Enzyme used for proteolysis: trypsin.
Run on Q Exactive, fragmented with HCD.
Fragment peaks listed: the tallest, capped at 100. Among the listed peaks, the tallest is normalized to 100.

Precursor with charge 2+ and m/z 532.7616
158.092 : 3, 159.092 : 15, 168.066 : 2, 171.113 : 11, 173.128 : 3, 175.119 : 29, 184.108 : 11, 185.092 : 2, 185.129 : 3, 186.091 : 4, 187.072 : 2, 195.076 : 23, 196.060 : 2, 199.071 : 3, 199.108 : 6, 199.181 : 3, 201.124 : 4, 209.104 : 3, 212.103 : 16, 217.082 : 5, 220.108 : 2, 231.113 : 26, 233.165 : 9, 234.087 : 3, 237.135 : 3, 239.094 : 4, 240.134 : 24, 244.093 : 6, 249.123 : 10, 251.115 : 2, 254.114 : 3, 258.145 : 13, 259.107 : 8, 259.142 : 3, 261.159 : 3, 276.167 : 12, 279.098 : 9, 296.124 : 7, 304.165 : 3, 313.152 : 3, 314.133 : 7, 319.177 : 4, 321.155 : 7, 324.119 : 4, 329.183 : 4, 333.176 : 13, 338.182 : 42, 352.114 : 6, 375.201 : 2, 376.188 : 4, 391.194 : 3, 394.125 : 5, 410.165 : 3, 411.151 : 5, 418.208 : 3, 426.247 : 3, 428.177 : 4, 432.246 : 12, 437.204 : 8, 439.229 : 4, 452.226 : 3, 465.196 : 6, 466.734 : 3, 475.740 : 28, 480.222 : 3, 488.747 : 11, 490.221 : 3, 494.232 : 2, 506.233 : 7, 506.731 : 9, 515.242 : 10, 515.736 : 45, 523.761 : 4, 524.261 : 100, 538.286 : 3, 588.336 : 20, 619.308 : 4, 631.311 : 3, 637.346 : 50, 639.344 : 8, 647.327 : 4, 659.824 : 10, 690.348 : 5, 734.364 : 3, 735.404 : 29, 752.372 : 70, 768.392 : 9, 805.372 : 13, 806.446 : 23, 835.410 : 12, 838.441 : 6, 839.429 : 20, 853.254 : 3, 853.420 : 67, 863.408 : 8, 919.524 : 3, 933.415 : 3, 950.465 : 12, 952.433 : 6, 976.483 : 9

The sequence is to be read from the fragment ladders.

The precursor, m/z 532.7616 with charge state 2+, has neutral mass 1063.509 Da.

y series, read from the C-terminus, beginning at water plus a proton (19.018):
y1 175.119: +156.101 = R
y2 338.182: +163.063 = Y
y3 524.261: +186.079 = W
y4 637.346: +113.085 = L/I
y5 752.372: +115.026 = D
y6 853.420: +101.048 = T
y7 950.465: +97.045 = P
Gap from the last y ion to MH+: 114.05 = N

In the b series, reading runs from the N-terminus and begins at a proton (1.007):
b2 212.103: +211.096 = a gap, perhaps N + P
b3 313.152: +101.049 = T
b4 428.177: +115.025 = D

Match = NPTDIWYR, mass (calc.) = 1063.509 Da. Note that the steps do not separate L from I.

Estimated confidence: very high, 99%
Assignments: 158.092 y1-17; 159.092 W immonium; 171.113 int. PT-28; 175.119 y1; 184.108 a2; 195.076 b2-17; 199.071 int. TD-18; 199.108 int. PT; 212.103 b2; 217.082 int. TD; 296.124 b3-17; 313.152 b3; 314.133 int. PTD; 319.177 y4^2+; 321.155 y2-17; 338.182 y2; 410.165 b4-18; 411.151 b4-17; 418.208 y6-18^2+; 428.177 b4; 466.734 y7-18^2+; 475.740 y7^2+; 523.761 p-18^2+; 524.261 y3; 637.346 y4; 734.364 y5-18; 752.372 y5; 835.410 y6-18; 853.420 y6; 950.465 y7
Probable second peptide in the scan: EFGGEVHAEISYTR/3 at m/z 532.26, with 276.167 y2; 439.229 y3; 639.344 y5; 768.392 y6; 839.429 y7; 976.483 y8